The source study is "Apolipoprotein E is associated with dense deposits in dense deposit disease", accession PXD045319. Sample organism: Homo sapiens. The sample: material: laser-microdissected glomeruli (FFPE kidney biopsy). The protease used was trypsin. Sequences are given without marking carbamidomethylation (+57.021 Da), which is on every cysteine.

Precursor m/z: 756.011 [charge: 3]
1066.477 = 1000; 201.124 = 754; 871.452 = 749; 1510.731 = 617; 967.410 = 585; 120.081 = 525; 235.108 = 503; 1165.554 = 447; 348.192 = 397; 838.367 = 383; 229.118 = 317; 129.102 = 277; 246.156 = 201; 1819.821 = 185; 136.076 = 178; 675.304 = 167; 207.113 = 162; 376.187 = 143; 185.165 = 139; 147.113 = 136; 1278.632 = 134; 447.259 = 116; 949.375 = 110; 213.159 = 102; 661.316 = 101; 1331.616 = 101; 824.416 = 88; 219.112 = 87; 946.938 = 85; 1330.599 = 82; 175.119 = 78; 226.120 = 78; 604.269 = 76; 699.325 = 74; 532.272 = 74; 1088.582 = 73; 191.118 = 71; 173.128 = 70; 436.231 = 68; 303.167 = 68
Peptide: DIFAMDDKSENEPIENEAAK
Confidence: 90%
Elemental formula: C95H148N24O38S
Calculated mass: 2265.0107 Da
Explained intensity: 40%
Bond coverage: 8 of 19
Source protein: Succinate--CoA ligase [GDP-forming] subunit beta, mitochondrial (SUCLG2, Q96I99)
Residues: 272-291
Species: Homo sapiens
Measured neutral mass: 2265.011 Da
Order not shown by the fragments: D1-I2, M5-K8, S9-E12, P13-I14, N16-A19
Labelled peaks:
1066.477 = 1000 = unassigned; 201.124 = 754 = a2; 871.452 = 749 = y8; 1510.731 = 617 = unassigned; 967.410 = 585 = unassigned; 120.081 = 525 = imm. F; 235.108 = 503 = unassigned; 1165.554 = 447 = unassigned; 348.192 = 397 = a3; 838.367 = 383 = unassigned; 229.118 = 317 = b2; 129.102 = 277 = y1-18; 246.156 = 201 = unassigned; 1819.821 = 185 = y16; 136.076 = 178 = unassigned; 675.304 = 167 = unassigned; 207.113 = 162 = unassigned; 376.187 = 143 = b3; 185.165 = 139 = unassigned; 147.113 = 136 = y1; 1278.632 = 134 = unassigned; 447.259 = 116 = unassigned; 949.375 = 110 = unassigned; 213.159 = 102 = unassigned; 661.316 = 101 = y6; 1331.616 = 101 = unassigned; 824.416 = 88 = unassigned; 219.112 = 87 = unassigned; 946.938 = 85 = unassigned; 1330.599 = 82 = y12; 175.119 = 78 = unassigned; 226.120 = 78 = unassigned; 604.269 = 76 = unassigned; 699.325 = 74 = unassigned; 532.272 = 74 = y5; 1088.582 = 73 = unassigned; 191.118 = 71 = unassigned; 173.128 = 70 = unassigned; 436.231 = 68 = y8^2; 303.167 = 68 = unassigned
Further peaks fit a co-eluting peptide: YALVVEYANEDAR [z=2] - 175.119 [y1], 235.108 [b2], 246.156 [y2], 447.259 [b4], 604.269 [y5], 675.304 [y6], 838.367 [y7], 967.410 [y8], 1066.477 [y9], 1165.554 [y10], 1278.632 [y11]